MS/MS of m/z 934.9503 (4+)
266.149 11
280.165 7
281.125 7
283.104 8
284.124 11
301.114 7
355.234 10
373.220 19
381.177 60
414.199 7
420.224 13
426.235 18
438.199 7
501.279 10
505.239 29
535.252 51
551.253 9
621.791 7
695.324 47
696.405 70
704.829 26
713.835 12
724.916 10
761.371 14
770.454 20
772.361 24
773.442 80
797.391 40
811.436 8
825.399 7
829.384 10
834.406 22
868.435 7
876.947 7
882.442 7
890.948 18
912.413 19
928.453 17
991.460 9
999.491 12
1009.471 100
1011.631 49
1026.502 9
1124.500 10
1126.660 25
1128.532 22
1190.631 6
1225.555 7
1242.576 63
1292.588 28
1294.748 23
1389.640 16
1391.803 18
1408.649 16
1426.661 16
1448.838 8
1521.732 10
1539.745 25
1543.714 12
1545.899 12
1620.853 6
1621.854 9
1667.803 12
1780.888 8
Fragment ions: y8 797.391; y9 912.413; y10 1009.471; y10++ 505.239; y11 1124.500; y13 1292.588; y14 1389.640; y14++ 695.324; y16 1543.714; y16++ 772.361; b8 829.384; b9 928.453; b10 999.491; b11 1128.532; b12 1242.576; b12++ 621.791; b14 1426.661; b14++ 713.835; b15 1539.745; b16 1667.803; b16++ 834.406; b17 1780.888; b17++ 890.948; y10-H2O 991.460; y21-H2O++ 1026.502; b12-NH3 1225.555; b14-H2O 1408.649; b14-H2O++ 704.829; b15-H2O 1521.732; b15-H2O++ 761.371; b16-H2O++ 825.399; b17-NH3++ 882.442; internal-PPA 266.149; internal-EGN-H2O 283.104; internal-PAD 284.124; internal-EGN 301.114; internal-IQL 355.234; internal-PPAD 381.177; internal-VAEN 414.199; internal-PGPPA 420.224; internal-PSIQ 426.235; internal-PGPPAD 535.252
Ranking:
1) SEGTFGIHVAENPSIQLLEGNPGPPADPDGGPRPQAD: 0.90
Modifications: none | Chemical formula: C161H246N46O57 | Monoisotopic mass: 3735.7765 Da | Precursor mass error: -1.2 ppm | Matched intensity: 68% | From protein: Mitochondrial antiviral-signaling protein (MAVS, Q7Z434) | Location: 462-498 | Cleavage: one end was not made by the enzyme | Residues whose order the peaks leave open: S1-H8, P13-S14, L18-N21, P22-G23, P25-A26, G30-D37

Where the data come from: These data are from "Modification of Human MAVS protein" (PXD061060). The sample is from Homo sapiens. The sample: strain: HEK293; material: immunoprecipitated MAVS protein gel band; genotype: MAVS overexpression (plasmid transfection); time: 24 h after transfection; extract: MAVS immunoprecipitation, in-gel trypsin digest. Peptides were generated by digestion with trypsin. Tandem mass spectra were obtained on Orbitrap Exploris 480 by means of HCD fragmentation.